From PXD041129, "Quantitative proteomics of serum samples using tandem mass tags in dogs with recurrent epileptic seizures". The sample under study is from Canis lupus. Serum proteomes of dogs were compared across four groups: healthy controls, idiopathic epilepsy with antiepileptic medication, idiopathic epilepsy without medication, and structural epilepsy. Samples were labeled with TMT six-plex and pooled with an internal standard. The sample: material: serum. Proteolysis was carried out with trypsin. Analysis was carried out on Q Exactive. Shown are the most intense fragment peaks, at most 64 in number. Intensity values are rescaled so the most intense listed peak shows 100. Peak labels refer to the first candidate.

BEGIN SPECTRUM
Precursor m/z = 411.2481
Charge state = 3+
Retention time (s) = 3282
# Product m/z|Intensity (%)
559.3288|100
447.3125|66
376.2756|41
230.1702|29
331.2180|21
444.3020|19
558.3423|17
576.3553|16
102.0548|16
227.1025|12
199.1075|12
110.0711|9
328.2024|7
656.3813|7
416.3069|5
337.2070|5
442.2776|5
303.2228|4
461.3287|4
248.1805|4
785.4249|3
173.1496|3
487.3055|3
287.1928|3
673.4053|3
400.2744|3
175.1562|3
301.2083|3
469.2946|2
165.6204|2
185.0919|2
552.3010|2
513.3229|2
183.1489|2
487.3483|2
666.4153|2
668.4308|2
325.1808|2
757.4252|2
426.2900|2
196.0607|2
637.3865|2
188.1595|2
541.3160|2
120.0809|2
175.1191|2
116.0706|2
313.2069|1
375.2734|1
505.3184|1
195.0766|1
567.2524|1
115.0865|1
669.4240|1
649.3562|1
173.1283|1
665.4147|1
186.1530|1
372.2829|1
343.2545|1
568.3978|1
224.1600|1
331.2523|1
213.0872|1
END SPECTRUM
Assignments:
* 376.28 = y1
* 447.31 = y2
* 224.16 = y2(2+)
* 576.36 = y3
* 673.41 = y4
* 337.21 = y4(2+)
* 331.22 = b1
* 444.30 = b2
* 559.33 = b3
* 656.38 = b4
* 785.42 = b5
* 558.34 = y3-18
* 328.20 = y4-18(2+)
* 426.29 = b2-18
* 541.32 = b3-18
* 303.22 = a1
* 416.31 = a2
* 757.43 = a5
* 185.09 = int(DP-28)
* 199.11 = int(PE-28)
* 213.09 = int(DP)
* 227.10 = int(PE)
* 102.05 = E immonium
* 230.17 = cleaved tag
Rank 1: (+229.16)-TLDPEAK(+229.16) - 0.99
Chemical formula: C49[13C]8H96N10[15N]2O17
Error: -0.1 ppm
Backbone bonds with an ion: 6 of 6
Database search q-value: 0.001
Precursor neutral mass: 1230.722 Da
Residues the ladder does not order: none